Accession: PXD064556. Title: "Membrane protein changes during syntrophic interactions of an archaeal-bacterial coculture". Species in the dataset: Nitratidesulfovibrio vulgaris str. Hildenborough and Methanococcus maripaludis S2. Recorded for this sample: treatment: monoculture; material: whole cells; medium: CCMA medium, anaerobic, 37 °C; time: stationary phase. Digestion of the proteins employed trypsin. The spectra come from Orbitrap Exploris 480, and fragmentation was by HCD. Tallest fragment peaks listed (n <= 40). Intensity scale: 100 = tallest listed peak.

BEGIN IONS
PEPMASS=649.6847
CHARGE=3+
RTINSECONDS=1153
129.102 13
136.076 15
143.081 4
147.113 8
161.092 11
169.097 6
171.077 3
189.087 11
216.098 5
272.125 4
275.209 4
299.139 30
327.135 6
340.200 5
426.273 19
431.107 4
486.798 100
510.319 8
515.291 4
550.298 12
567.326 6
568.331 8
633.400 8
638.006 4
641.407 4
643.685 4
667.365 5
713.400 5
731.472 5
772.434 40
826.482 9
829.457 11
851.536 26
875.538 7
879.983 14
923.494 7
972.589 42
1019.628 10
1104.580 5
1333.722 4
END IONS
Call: TSTNPITKDEETELLKK - favoured; alternatively TSTNPITKDEETELIKK - outside chance
Fragment matches (best match): 147.113 y1, 275.209 y2, 731.472 y6, 1104.580 y9, 1333.722 y11, 667.365 y11++, 772.434 y13++, 829.457 y14++, 879.983 y15++, 923.494 y16++, 189.087 b2, 129.102 y1-H2O, 171.077 b2-H2O, 272.125 b3-H2O, 161.092 a2, 643.685 p-H2O+++